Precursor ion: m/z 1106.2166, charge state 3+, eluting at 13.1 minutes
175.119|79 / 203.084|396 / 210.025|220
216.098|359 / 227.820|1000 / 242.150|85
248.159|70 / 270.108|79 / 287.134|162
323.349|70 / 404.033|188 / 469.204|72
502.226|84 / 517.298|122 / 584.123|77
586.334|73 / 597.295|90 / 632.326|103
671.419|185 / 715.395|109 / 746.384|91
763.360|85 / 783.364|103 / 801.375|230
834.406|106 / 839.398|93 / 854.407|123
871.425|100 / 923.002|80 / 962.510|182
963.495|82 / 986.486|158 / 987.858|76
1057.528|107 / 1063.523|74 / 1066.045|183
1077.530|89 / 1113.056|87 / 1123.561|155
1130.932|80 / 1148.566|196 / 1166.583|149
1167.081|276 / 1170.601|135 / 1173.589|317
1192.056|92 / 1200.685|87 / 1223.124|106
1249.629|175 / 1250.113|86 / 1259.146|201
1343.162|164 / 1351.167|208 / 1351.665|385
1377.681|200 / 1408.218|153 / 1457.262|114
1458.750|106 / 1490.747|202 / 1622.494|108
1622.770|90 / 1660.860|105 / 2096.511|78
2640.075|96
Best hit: SQANTLGQAISN[Deamidated]GNDALGILQTADKAMDEQLK - 50% / SQANTLGQAISN[Deamidated]GNDAIGILQTADKAMDEQLK - 50%
Measured neutral mass: 3315.628 Da
Peak annotations (best match): 203.084: int. AM, 216.098: b2+, 242.150: int. LQ, 270.108: b3-NH3+, 287.134: b3+, 502.226: b5+, 517.298: y4+, 597.295: b6-H2O+, 632.326: y5+, 763.360: y6+, 783.364: b8-NH3+, 834.406: y7+, 854.407: b9-NH3+, 871.425: b9+, 923.002: y17++, 962.510: y8+, 1057.528: y20-NH3++, 1066.045: y20++, 1077.530: y9+, 1123.561: y21++, 1148.566: y10+, 1167.081: y22++, 1249.629: y11+, 1250.113: y24-H2O++, 1259.146: y24++, 1343.162: b27++, 1351.665: y26++, 1377.681: y12+, 1408.218: y27++, 1458.750: y28++, 1490.747: y13+, 1660.860: y15+

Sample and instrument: Peptides were produced with trypsin as the protease. Acquired on Orbitrap Exploris 240.